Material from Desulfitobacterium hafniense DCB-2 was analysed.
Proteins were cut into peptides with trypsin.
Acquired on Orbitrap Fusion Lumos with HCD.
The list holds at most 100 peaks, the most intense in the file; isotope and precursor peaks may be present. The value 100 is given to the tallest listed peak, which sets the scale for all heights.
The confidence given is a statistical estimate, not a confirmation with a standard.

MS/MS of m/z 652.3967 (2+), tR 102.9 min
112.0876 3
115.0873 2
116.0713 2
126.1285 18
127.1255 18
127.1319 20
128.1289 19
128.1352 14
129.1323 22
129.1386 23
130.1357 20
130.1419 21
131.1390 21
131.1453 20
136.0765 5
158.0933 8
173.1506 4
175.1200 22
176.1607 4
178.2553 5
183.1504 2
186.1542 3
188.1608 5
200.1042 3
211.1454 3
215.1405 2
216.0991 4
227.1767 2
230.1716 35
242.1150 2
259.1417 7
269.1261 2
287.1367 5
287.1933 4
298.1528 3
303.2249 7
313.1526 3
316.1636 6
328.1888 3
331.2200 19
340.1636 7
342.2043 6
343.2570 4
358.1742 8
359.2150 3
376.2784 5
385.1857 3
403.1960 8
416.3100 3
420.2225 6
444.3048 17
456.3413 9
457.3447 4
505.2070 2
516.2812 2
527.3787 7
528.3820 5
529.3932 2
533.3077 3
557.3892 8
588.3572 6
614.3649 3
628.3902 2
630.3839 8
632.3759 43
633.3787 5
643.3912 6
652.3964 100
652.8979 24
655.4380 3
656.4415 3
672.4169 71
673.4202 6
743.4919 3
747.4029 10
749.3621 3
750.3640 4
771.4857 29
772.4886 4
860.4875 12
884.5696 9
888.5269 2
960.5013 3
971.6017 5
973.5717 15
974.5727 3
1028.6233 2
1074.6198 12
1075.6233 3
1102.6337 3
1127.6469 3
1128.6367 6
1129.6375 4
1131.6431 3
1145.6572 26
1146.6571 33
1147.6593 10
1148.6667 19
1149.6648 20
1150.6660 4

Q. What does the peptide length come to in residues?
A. Residue count: 10.

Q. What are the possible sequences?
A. (+229.16)-TLLDVISGTR
Match confidence: near certain

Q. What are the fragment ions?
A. imm R-NH3 = 112.0876, reporter ion = 126.1285, reporter ion = 127.1255, reporter ion = 127.1319, reporter ion = 128.1289, reporter ion = 128.1352, reporter ion = 129.1323, reporter ion = 129.1386, reporter ion = 130.1357, reporter ion = 130.1419, reporter ion = 131.1390, reporter ion = 131.1453, y1-NH3 = 158.0933, y1 = 175.1200, int LL = 227.1767, tag ion = 230.1716, y2-NH3 = 259.1417, a1 = 303.2249, y3-NH3 = 316.1636, int LDV = 328.1888, b1 = 331.2200, int LLD = 342.2043, y4-NH3 = 403.1960, a2 = 416.3100, y4 = 420.2225, b2 = 444.3048, y5-NH3 = 516.2812, a3 = 529.3932, y5 = 533.3077, b3 = 557.3892, y6-H2O = 614.3649, y6 = 632.3759, y6 iso1 = 633.3787, parent-H2O 2+ = 643.3912, parent 2+ = 652.3964, parent 2+ iso1 = 652.8979, b4 = 672.4169, b4 iso1 = 673.4202, a5 = 743.4919, y7 = 747.4029, b5 = 771.4857, b5 iso1 = 772.4886, y8 = 860.4875, b6 = 884.5696, b7 = 971.6017, y9 = 973.5717, y9 iso1 = 974.5727, b8 = 1028.6233

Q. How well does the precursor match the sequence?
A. The expected m/z is 652.3928, making the error +6.0 ppm.

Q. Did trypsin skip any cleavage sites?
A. No, none.

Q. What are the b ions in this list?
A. b1, b2, b3, b4, b5, b6, b7 and b8.

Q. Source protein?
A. RNA polymerase, sigma-24 subunit, ECF subfamily (Dhaf_0402, B8G1U6), residues 132 to 141.